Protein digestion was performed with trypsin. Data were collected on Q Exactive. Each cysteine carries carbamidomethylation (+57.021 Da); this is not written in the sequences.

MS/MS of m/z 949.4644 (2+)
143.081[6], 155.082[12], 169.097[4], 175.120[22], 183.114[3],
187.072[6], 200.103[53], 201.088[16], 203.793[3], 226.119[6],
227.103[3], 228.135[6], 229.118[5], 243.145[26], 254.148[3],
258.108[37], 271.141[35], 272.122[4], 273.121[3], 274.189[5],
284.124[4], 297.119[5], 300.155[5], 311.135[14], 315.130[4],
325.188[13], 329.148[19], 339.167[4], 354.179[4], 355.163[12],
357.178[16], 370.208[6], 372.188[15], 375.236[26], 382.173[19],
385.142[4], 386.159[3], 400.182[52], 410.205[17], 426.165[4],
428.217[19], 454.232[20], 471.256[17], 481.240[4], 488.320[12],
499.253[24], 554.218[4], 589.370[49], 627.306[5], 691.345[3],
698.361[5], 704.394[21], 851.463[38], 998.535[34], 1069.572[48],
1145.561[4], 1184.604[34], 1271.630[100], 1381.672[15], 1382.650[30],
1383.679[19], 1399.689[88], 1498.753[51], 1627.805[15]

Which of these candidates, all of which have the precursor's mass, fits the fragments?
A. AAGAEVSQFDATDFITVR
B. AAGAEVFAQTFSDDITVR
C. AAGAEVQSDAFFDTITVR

C, i.e. AAGAEVQSDAFFDTITVR. The b and y ions that match come to 14 for A, 12 for B and 20 for C.

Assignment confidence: 99%
Annotation: 143.081 is b2, 175.120 is y1, 187.072 is int DA, 200.103 is b3, 201.088 is int AE, 228.135 is int VQ, 229.118 is int EV, 243.145 is a4, 258.108 is int GAE, 271.141 is b4, 274.189 is y2, 300.155 is int AEV, 329.148 is int AGAE, 339.167 is int EVQ-H2O, 357.178 is int EVQ, 372.188 is a5, 375.236 is y3, 382.173 is b5-H2O, 400.182 is b5, 428.217 is int AEVQ, 471.256 is a6, 481.240 is b6-H2O, 488.320 is y4, 499.253 is b6, 589.370 is y5, 627.306 is b7, 691.345 is y12-H2O^2, 704.394 is y6, 851.463 is y7, 998.535 is y8, 1069.572 is y9, 1184.604 is y10, 1271.630 is y11, 1381.672 is y12-H2O, 1382.650 is y12-NH3, 1399.689 is y12, 1498.753 is y13, 1627.805 is y14